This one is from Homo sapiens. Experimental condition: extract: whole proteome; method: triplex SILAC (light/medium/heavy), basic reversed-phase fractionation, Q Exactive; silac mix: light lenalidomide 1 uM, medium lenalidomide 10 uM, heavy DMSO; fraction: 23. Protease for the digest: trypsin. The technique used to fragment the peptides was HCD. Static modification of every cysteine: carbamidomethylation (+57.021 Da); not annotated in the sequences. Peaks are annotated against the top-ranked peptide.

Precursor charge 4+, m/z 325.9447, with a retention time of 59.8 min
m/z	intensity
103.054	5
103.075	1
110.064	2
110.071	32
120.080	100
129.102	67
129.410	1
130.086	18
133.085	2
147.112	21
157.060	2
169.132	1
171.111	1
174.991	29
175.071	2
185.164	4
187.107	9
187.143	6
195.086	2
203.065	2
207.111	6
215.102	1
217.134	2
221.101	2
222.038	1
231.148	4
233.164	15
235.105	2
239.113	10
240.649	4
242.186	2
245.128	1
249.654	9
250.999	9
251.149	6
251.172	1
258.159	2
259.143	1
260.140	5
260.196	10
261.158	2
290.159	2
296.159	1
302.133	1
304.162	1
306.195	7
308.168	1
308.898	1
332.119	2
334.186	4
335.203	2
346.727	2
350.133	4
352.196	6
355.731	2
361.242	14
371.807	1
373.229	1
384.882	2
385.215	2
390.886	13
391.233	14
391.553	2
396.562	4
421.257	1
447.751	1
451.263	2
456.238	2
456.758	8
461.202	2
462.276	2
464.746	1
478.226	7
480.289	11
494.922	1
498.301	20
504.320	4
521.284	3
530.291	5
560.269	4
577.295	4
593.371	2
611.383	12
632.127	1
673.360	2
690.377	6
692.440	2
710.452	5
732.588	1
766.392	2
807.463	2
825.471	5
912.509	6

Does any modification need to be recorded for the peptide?
No, none.

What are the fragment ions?
120.080: imm F, 129.102: y1-18, 110.071: imm H, 147.112: y1, 498.301: y4, 130.086: y1-17, 361.242: y3, 611.383: y5, 480.289: y4-18, 260.196: y2, 239.113: internal-HT, 249.654: y4^2+, 187.107: internal-DV-28, 456.758: y8^2+, 478.226: internal-KFSD, 306.195: y5^2+, 251.149: internal-LH, 207.111: internal-FS-28, 690.377: b6, 912.509: y8, 352.196: internal-LHT, 530.291: y9^2+, 825.471: y7, 710.452: y6, 240.649: y4-18^2+, 396.562: y10^3+, 350.133: internal-FSD, 334.186: internal-LHT-18, 521.284: b9^2+, 235.105: internal-FS, 355.731: y6^2+, 203.065: internal-SD, 242.186: b2, 221.101: internal-HT-18, 175.071: internal-SD-28, 332.119: internal-FSD-18, 692.440: y6-18, 451.263: internal-VLHT, 593.371: y5-18, 807.463: y7-18, 673.360: b6-17, 346.727: y6-18^2+, 302.133: internal-SDV, 215.102: internal-DV, 447.751: y8-18^2+, 296.159: b5^2+

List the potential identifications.
  IKFSDVLHTIK (confident)

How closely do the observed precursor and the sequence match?
The m/z should be 325.9460 in theory, so the error is -4.1 ppm.

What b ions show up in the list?
b2, b5, b6 and b9.

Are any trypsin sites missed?
Yes, 1: after K2.

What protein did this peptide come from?
1-phosphatidylinositol 4,5-bisphosphate phosphodiesterase gamma-1 (PLCG1, P19174), residues 388 to 398.